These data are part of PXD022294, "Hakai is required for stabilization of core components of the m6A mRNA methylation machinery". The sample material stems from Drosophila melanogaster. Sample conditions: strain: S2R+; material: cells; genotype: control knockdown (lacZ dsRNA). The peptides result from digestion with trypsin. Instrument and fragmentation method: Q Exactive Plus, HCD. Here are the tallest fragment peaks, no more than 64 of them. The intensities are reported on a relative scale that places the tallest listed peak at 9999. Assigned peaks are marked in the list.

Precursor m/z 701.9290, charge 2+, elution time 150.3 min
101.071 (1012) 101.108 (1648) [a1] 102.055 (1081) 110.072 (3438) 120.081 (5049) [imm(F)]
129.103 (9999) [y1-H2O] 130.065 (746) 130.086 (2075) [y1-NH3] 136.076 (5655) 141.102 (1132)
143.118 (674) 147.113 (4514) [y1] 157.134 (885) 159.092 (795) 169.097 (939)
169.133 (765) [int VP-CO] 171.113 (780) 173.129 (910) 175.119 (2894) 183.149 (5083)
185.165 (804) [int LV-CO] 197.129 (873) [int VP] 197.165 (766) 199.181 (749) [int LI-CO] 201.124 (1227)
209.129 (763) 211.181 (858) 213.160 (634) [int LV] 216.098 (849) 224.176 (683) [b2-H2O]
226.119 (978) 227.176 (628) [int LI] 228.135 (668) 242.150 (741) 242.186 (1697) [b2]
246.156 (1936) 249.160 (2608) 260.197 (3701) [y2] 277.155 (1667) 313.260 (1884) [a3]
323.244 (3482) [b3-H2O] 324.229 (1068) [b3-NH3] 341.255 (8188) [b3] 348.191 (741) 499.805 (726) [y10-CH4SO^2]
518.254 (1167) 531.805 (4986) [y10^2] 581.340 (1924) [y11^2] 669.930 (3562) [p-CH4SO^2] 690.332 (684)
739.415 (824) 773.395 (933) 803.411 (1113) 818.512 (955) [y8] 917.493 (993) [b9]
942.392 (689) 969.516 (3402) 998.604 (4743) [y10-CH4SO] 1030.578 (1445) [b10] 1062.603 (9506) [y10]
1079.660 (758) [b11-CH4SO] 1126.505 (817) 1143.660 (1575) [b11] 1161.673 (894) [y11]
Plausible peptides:
- KLVPM(ox)GAGFLILK (99%)
Chemical formula: C67H115N15O15S
Bonds covered: 7 of 12
Order not fixed by the main ion series: K1-L2, P4-M5, G6-F9